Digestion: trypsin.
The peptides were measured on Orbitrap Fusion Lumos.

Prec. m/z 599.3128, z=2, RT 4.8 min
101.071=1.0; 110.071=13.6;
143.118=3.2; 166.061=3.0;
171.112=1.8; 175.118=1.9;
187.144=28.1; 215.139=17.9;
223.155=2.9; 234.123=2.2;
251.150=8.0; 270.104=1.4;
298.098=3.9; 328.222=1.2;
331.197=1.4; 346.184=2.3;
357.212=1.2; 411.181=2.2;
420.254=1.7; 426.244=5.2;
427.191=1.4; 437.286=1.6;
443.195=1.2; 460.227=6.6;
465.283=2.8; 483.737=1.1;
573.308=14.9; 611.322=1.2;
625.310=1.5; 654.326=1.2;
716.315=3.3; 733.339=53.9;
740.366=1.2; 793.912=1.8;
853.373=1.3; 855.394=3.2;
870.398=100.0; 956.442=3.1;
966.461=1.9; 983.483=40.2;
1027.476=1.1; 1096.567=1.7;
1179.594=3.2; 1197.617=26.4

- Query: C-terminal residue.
  Arginine, R.

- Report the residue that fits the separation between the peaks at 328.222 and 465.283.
  Peak-to-peak difference 137.061; matches histidine (H), residue mass 137.059.

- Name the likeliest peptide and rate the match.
  TIIHC[Carbamidomethyl]LNGGGR
Estimated probability: 99%
Next best: none found

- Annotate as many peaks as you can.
  110.07: immonium H, 175.12: y1, 187.14: a2, 215.14: b2, 223.16: int IH-CO, 251.15: int IH, 298.10: int HC[Carbamidomethyl], 328.22: b3, 346.18: y4, 411.18: int IHC[Carbamidomethyl], 427.19: y8-NH3(2+), 437.29: a4, 443.20: y5-NH3, 460.23: y5, 465.28: b4, 573.31: y6, 625.31: b5, 716.32: y7-NH3, 733.34: y7, 853.37: y8-NH3, 870.40: y8, 966.46: y9-NH3, 983.48: y9, 1096.57: y10, 1197.62: prec

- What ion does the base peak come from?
  Assignment for m/z 870.398: y8, i.e. the last 8 residues (HCLNGGGR), charge 1+.